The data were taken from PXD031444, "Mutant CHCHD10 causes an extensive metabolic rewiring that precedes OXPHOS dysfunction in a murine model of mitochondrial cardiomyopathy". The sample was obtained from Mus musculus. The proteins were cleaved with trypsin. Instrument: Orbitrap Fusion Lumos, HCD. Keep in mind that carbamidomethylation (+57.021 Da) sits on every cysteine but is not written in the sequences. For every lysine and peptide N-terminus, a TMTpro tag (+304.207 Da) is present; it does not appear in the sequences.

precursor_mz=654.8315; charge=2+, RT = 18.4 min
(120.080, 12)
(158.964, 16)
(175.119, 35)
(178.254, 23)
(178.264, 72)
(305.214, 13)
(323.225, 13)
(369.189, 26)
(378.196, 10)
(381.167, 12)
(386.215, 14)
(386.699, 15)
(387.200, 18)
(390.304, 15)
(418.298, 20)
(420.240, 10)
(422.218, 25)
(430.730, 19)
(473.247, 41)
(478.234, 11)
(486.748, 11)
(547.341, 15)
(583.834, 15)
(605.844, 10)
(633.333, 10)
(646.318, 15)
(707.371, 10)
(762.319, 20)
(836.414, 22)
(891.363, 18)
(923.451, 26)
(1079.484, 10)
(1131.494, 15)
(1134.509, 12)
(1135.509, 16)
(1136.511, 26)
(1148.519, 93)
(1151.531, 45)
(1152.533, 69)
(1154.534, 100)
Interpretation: IECESPNR
ID confidence: firm
Close rivals: none close
Mods: only the fixed ones
Elemental formula: C47[13C]7H90N14[15N]2O19S
Error: +1.5 ppm
Explained intensity: 30%
Cleavages seen: 6 of 7
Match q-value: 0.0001
Protein's organism: Mus musculus
Neutral mass: 1307.648 Da
Residues the ladder does not order: P6-N7
Peak assignments:
ion	m/z
y4	473.25
y1	175.12
y3-17	369.19
b5	923.45
b4	836.41
b1	418.30
y6	762.32
y7	891.36
p-17(2+)	646.32
b2	547.34
a1	390.30
y3	386.22
tag ion	305.21
b3	707.37